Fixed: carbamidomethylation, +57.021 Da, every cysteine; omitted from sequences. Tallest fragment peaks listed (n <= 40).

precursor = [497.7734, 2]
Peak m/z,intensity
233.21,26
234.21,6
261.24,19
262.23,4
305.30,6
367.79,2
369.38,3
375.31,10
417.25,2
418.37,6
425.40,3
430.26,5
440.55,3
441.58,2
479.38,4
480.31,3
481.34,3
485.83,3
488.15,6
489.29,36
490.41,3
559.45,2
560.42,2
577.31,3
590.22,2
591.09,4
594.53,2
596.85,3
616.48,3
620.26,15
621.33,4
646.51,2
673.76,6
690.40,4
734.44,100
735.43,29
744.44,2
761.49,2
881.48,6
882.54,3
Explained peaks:
234.21  y2
305.30  y3
418.37  y4
620.26  y6
734.44  y7
367.79  y7++
881.48  y8
261.24  b2
375.31  b3
577.31  b5
690.40  b6
761.49  b7
744.44  b7-NH3
233.21  a2
621.33  y6 M+1
735.43  y7 M+1
882.54  y8 M+1
Proposed peptide: LFNMALASK
Match confidence: confident
Modified residues: none | Formula: C45H75N11O12S | Intensity explained: 69% | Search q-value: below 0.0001 | Stretches of unproven order: M4-A5, S8-K9

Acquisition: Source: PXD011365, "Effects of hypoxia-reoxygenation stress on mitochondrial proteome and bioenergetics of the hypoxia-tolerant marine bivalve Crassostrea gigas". Sample origin: Magallana gigas. Recorded for this sample: material: gill mitochondria; extract: phosphoprotein-enriched mitochondrial proteins. Enzyme: trypsin. Fragment tolerance: 0.5 m/z.